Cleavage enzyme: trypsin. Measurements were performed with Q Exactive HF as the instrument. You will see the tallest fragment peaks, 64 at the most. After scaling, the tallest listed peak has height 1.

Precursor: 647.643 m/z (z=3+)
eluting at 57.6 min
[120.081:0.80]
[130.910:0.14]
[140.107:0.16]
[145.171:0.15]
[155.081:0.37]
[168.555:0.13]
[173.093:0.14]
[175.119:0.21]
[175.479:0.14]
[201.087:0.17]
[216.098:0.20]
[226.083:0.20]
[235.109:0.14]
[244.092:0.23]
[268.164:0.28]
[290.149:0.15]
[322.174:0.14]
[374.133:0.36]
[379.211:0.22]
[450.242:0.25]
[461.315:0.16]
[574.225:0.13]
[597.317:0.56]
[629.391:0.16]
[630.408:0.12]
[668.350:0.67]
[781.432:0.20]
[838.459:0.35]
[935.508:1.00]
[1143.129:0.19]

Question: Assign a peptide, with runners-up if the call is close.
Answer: QDFAEATNEPGLAFAFGR, probability 0.99

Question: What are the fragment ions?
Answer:
120.08,imm. F
155.08,int(PG)
173.09,int(AT)
175.12,y1
201.09,int(AE)
216.10,a2
226.08,b2-H2O
244.09,b2
268.16,int(PGL)
290.15,int(AFA)
374.13,b3-NH3
379.21,y3
450.24,y4
574.23,b5-NH3
597.32,y5
668.35,y6
781.43,y7
838.46,y8
935.51,y9